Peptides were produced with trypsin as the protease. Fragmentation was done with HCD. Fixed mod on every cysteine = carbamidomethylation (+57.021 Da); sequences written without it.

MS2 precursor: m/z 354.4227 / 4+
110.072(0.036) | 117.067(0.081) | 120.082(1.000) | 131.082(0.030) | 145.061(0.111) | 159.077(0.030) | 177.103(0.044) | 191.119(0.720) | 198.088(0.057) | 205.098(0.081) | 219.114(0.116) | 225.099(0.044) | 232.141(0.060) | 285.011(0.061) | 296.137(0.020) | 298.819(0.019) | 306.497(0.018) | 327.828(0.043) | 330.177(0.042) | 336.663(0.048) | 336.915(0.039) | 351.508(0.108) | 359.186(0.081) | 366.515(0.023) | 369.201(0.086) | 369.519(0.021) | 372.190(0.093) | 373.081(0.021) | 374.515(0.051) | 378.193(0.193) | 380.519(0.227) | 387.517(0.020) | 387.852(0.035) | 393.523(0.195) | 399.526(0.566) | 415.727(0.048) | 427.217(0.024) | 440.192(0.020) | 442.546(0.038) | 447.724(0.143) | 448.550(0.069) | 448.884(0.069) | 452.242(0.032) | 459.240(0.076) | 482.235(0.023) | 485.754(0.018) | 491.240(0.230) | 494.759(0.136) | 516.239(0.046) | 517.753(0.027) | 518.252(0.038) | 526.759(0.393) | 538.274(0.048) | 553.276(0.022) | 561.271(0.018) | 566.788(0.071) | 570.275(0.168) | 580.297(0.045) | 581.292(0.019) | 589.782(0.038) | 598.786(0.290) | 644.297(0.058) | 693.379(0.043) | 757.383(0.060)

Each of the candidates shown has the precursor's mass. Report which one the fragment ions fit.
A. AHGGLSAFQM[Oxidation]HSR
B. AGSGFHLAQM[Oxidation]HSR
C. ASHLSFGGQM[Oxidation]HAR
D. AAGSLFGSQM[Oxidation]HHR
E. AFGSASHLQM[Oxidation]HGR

Result: E, AFGSASHLQM[Oxidation]HGR.

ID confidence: very strong
Fragment assignments: 120.082 -> imm F, 191.119 -> a2, 399.526 -> y11+++, 526.759 -> y9++, 598.786 -> y11++, 491.240 -> y8++, 380.519 -> y10+++, 570.275 -> y10++, 447.724 -> y7++, 494.759 -> y9-CH4SO++, 219.114 -> b2, 145.061 -> int GS, 351.508 -> y9+++, 369.201 -> y3, 117.067 -> int GS-CO, 205.098 -> int FG, 459.240 -> y8-CH4SO++, 566.788 -> y11-CH4SO++, 448.884 -> y12+++ isotope, 448.550 -> y12+++, 232.141 -> y2, 757.383 -> y6, 644.297 -> y5, 538.274 -> y10-CH4SO++, 336.663 -> y12++++, 415.727 -> y7-CH4SO++, 516.239 -> y4, 580.297 -> y5-CH4SO, 177.103 -> int FG-CO, 225.099 -> int SH, 327.828 -> y8+++, 693.379 -> y6-CH4SO, 336.915 -> y12++++ isotope, 589.782 -> y11-H2O++, 110.072 -> imm H, 131.082 -> int SA-CO, 159.077 -> int SA, 517.753 -> y9-H2O++, 482.235 -> y8-H2O++, 296.137 -> int ASH, 298.819 -> y7+++, 561.271 -> y10-H2O++